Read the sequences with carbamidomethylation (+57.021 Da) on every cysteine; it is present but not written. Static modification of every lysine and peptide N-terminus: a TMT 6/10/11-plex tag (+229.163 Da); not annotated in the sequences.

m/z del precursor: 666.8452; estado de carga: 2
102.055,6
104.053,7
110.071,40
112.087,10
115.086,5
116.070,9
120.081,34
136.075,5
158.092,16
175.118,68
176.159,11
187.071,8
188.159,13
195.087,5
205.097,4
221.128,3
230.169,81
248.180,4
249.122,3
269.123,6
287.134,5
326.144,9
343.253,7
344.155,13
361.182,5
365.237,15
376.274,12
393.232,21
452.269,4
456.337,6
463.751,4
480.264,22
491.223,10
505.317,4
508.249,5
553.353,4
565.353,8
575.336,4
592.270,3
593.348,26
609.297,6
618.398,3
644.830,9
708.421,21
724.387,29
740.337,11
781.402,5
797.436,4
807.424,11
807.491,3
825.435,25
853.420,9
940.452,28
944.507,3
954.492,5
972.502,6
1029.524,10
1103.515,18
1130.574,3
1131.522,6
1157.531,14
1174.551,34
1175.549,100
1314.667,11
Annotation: 102.055 immonium E; 104.053 immonium M; 112.087 immonium R-NH3; 120.081 immonium F; 136.075 immonium Y; 158.092 y(1)-NH3+; 175.118 y(1)+; 187.071 int GE; 205.097 int FG; 221.128 int TF-CO; 230.169 cleaved tag; 249.122 int TF; 287.134 y(2)-NH3+; 344.155 y(3)-NH3+; 361.182 y(3)+; 365.237 a(1)+; 393.232 b(1)+; 452.269 a(2)+; 480.264 b(2)+; 491.223 y(4)-NH3+; 508.249 y(4)+; 565.353 a(3)+; 575.336 b(3)-H2O+; 592.270 y(5)-NH3+; 593.348 b(3)+; 609.297 y(5)+; 724.387 b(4)+; 740.337 y(6)+; 797.436 a(5)+; 807.424 b(5)-H2O+; 825.435 b(5)+; 853.420 y(7)+; 940.452 y(8)+; 944.507 a(6)+; 954.492 b(6)-H2O+; 972.502 b(6)+; 1029.524 b(7)+
Putative IDs:
#1 YSIMTFGER (0.99)
Formula: C57[13C]4H94N13[15N]O17S
Calculated mass: 1331.6747 Da
Mass error: +0.9 ppm
Share of listed intensity explained: 59%
Bond coverage: 8 of 8
Observed mass: 1331.676 Da
Residues whose order the peaks leave open: none

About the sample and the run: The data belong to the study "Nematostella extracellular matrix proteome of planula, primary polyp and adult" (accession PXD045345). The sample originates from Nematostella vectensis. Experimental condition: material: decellularized mesoglea (extracellular matrix). Cleavage enzyme: trypsin. Instrument for these spectra: Q Exactive.